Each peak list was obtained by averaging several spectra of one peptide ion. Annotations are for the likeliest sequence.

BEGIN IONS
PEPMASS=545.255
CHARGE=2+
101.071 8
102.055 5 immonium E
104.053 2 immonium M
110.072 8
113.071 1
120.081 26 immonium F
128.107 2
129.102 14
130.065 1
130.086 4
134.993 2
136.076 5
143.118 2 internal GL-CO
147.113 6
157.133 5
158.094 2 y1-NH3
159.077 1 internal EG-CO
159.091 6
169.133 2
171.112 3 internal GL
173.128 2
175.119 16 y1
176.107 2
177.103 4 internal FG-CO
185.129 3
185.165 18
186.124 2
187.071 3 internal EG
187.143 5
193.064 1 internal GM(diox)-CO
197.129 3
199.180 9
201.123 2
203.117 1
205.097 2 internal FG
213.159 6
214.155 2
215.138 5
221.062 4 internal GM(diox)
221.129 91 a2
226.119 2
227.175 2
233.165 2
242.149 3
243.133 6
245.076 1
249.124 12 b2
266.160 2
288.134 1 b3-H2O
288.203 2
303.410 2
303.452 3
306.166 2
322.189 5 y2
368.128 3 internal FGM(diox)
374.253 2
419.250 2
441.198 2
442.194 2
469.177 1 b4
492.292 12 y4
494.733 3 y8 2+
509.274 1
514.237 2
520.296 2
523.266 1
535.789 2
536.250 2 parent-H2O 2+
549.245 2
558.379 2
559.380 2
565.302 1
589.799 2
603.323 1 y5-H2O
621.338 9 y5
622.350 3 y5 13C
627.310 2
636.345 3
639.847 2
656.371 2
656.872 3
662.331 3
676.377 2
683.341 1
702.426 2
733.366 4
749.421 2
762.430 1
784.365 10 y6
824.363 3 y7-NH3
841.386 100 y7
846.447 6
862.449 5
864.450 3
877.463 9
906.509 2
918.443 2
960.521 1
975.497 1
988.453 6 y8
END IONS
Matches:
* TFGM(diox)EGLFR (confidence 0.99)
Calculated monoisotopic mass: 1088.4961 Da
From protein: Pyruvate dehydrogenase E1 component (aceE, P0AFG8)
Position in protein: 526-534
Stretches of unproven order: G6-L7

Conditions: The sample derives from Escherichia coli. Fragmentation | HCD.